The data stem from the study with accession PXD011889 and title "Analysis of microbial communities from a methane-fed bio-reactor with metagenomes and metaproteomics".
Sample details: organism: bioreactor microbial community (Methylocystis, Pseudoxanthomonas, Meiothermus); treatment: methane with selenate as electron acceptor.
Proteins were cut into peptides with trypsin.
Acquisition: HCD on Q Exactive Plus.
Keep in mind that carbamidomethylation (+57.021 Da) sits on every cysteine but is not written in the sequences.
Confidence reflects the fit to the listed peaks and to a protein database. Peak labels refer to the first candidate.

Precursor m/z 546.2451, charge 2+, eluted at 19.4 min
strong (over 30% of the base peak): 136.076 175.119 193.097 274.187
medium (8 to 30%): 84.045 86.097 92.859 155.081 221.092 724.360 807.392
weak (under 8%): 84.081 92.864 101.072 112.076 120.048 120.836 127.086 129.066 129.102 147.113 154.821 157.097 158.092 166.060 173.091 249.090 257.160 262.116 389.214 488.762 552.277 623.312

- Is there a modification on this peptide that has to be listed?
  Yes, namely oxidation on M3.

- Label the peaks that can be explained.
  y_1: 175.12
y_2: 274.19
y_3: 389.21
y_4: 552.28
y_5: 623.31
y_6: 724.36
b_2: 221.09
y_1-NH3: 158.09
y_2-NH3: 257.16
y_7-CH4SO: 807.39
a_2: 193.10
int TA-H2O: 155.08
int TA: 173.09
int M[Oxidation]T: 249.09
Imm-Y: 136.08

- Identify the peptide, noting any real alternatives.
  GYM[Oxidation]TAYDVR
Est. probability: 99%
Other candidates: none found

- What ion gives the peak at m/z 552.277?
  The ion at m/z 552.277 is y_4, corresponding to the last 4 residues (YDVR), charge 1+.

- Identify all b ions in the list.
  b2.

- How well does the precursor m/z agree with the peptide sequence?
  Computed m/z 546.2449, giving +0.3 ppm error.